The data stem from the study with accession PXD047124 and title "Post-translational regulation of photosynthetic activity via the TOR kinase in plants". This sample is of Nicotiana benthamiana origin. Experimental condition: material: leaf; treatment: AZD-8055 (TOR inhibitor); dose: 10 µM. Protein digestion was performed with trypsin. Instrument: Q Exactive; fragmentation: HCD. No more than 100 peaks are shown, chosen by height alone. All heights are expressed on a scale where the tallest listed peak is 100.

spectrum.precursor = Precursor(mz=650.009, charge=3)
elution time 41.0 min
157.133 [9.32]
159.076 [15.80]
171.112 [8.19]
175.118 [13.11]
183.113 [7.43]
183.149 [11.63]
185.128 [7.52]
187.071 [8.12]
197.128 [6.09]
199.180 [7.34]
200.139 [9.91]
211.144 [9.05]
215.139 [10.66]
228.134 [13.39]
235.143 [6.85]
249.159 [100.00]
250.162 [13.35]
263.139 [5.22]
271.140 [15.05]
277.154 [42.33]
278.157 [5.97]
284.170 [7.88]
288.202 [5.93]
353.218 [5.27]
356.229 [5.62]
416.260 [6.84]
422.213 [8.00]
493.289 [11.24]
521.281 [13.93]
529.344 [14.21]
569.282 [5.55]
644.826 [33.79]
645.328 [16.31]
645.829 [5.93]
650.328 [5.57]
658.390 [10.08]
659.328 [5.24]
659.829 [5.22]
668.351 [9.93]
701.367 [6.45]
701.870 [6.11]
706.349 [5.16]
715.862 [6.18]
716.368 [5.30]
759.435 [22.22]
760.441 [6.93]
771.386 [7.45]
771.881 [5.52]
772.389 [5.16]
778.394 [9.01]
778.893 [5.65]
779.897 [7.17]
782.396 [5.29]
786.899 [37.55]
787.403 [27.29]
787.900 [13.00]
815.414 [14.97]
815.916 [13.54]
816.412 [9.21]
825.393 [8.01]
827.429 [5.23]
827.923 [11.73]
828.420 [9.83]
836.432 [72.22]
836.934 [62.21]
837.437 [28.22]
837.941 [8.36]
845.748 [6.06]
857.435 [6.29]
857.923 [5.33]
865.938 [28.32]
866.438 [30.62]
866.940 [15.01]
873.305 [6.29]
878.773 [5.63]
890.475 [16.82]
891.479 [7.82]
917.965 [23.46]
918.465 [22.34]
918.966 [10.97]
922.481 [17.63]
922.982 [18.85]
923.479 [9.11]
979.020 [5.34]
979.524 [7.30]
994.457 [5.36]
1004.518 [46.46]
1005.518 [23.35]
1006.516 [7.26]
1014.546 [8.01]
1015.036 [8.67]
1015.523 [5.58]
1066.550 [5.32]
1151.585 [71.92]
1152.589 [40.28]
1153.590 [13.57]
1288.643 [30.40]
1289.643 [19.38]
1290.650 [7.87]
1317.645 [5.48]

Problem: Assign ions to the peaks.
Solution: y1 (175.12), y2 (288.20), y3 (416.26), y4 (529.34), y5 (658.39), y6 (759.44), y7 (890.48), y8 (1004.52), y9 (1151.59), y10 (1288.64), y10^2+ (644.83), y11^2+ (701.37), y13^2+ (786.90), y14^2+ (836.43), y15^2+ (917.97), b2 (277.15), y14-18^2+ (827.43), y14-17^2+ (827.92), a2 (249.16), internal NL-28 (200.14), internal NL (228.13), internal YV-28 (235.14), internal YV (263.14), internal VGN (271.14), internal GNLH (422.21), a2 iso1 (250.16), b2 iso1 (278.16), y10^2+ iso1 (645.33), y10^2+ iso2 (645.83), y11^2+ iso1 (701.87), y6 iso1 (760.44), y13^2+ iso1 (787.40), y13^2+ iso2 (787.90), y14-17^2+ iso1 (828.42), y14^2+ iso1 (836.93), y14^2+ iso2 (837.44), y14^2+ iso3 (837.94), y7 iso1 (891.48), y15^2+ iso1 (918.47), y15^2+ iso2 (918.97), y8 iso1 (1005.52), y8 iso2 (1006.52), y9 iso1 (1152.59), y9 iso2 (1153.59), y10 iso1 (1289.64), y10 iso2 (1290.65)

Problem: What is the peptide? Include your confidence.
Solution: LYVGNLHFNMTELQLR
Reliability: almost certain, 99%